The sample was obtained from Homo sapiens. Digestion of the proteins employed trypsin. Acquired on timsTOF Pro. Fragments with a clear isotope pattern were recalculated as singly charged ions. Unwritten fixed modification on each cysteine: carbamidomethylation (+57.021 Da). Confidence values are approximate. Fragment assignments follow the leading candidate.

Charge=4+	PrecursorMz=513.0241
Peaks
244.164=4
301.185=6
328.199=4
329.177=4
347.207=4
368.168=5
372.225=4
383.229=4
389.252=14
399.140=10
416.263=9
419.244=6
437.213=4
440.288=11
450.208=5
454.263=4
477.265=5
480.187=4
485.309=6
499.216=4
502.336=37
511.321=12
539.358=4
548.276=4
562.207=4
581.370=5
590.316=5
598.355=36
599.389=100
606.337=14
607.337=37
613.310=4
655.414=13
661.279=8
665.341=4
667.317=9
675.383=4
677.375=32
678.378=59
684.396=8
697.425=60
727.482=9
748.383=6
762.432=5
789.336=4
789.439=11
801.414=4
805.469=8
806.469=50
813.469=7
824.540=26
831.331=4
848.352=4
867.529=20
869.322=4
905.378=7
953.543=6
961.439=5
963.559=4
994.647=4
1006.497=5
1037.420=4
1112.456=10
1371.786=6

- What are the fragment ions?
  389.252 = y3 +TLR, 502.336 = y4 +L, 599.389 = y5 +P, 727.482 = y6 +K, 824.540 = y7 +P, 994.647 = y9 +GL, 562.207 = b4, 661.279 = b5 +V, 789.336 = b6 +Q, 1112.456 = b9 +HEG, 372.225 = y3-NH3, 485.309 = y4-NH3, 581.370 = y5-H2O, 1371.786 = y12-NH3, 1037.420 = b8-H2O, 437.213 = internal-HEGL, 440.288 = internal-KPLT

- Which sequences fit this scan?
  YTCHVQHEGLPKPLTLR, 0.99

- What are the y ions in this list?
  y3, y4, y5, y6, y7 and y9.

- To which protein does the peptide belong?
  HLA class I histocompatibility antigen, A alpha chain (HLA-A, P04439), residues 281 to 297; number of other genes with the same peptide: 1.